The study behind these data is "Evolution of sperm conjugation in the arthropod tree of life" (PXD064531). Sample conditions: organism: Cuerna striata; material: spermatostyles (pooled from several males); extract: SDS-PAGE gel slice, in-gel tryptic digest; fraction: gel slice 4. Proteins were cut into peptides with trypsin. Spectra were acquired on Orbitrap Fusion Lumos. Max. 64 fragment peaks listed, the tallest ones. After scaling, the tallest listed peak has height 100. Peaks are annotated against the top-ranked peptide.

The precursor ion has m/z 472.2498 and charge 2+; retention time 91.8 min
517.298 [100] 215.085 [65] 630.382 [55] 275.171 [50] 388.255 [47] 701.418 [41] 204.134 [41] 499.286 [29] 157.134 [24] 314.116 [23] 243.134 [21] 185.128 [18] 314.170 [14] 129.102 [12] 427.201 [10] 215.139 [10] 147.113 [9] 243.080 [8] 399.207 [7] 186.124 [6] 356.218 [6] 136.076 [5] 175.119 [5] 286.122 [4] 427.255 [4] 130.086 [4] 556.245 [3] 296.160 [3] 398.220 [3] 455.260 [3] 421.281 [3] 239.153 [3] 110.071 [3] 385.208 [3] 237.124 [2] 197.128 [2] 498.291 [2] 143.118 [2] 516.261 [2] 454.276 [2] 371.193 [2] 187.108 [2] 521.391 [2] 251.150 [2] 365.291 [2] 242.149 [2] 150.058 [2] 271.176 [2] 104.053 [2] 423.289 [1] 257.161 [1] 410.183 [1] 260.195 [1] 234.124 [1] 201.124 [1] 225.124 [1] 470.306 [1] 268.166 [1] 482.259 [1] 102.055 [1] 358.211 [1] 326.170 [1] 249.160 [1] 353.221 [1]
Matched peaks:
y1 147.113
y2 204.134
y3 275.171
y4 388.255
y5 517.298
y6 630.382
y7 701.418
b2 243.080
b3 314.116
b4 427.201
b5 556.245
y1-H2O 129.102
y1-NH3 130.086
y2-H2O 186.124
y2-NH3 187.108
y3-H2O 257.161
y5-H2O 499.286
a2 215.085
a3 286.122
a4 399.207
int AL-CO 157.134
int AL 185.128
int LE-CO 215.139
int LE-H2O 225.124
int LAG 242.149
int LE 243.134
int ALE-H2O 296.160
int ALE 314.170
int LEL 356.218
int ELAG 371.193
int ALEL 427.255
imm(E) 102.055
Peptide: C[+39.9949]VALELAGK (medium, 75%)